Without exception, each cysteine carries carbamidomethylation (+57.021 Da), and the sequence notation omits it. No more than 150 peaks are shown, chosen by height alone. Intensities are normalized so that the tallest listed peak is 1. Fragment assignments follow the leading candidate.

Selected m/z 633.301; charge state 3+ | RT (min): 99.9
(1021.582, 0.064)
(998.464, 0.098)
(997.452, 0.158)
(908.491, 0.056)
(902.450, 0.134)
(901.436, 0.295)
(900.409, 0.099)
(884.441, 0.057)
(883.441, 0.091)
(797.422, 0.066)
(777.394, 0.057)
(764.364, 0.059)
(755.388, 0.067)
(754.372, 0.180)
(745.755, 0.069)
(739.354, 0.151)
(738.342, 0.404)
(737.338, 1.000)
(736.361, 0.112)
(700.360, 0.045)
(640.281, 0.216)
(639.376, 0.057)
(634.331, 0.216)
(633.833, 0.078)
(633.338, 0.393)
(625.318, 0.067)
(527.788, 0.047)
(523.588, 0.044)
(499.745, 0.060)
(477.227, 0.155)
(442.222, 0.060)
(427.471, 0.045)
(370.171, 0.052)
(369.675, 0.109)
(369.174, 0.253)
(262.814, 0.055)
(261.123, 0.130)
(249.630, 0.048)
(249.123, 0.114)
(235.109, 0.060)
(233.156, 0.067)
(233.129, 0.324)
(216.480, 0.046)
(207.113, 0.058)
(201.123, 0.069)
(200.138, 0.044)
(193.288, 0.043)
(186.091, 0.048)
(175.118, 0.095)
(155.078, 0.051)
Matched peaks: 175.12 (y1 +R) | 477.23 (y4 +MNG) | 640.28 (y5 +Y) | 737.34 (y6 +P) | 369.17 (y6++) | 900.41 (y7 +Y) | 997.45 (y8 +P) | 754.37 (b6) | 901.44 (b7 +F) | 499.75 (b8++ +P) | 736.36 (b6-H2O) | 883.44 (b7-H2O) | 442.22 (b7-H2O++) | 201.12 (int VT) | 233.13 (int PY-CO) | 249.12 (int TF) | 261.12 (int PY) | 369.68 (y6++ iso1) | 738.34 (y6 iso1) | 884.44 (b7-H2O iso1)
Top hit: DKYFVTFPYPYMNGR
Certainty: 0.99
Monoisotopic mass: 1896.8869 Da
Share of listed intensity explained: 63%
Backbone bonds with an ion: 7 of 14
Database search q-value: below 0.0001
Observed mass: 1896.881 Da
Order taken from the database: D1-T6, M12-G14

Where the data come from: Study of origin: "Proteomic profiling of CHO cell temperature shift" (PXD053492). Organism(s): Cricetulus griseus. Conditions of this sample: strain: CHO-K1 (monoclonal antibody producing); material: cells; medium: SFM-II; treatment: 37 °C (no shift). Protein cleavage by trypsin. Spectra were recorded on Orbitrap Eclipse using HCD fragmentation.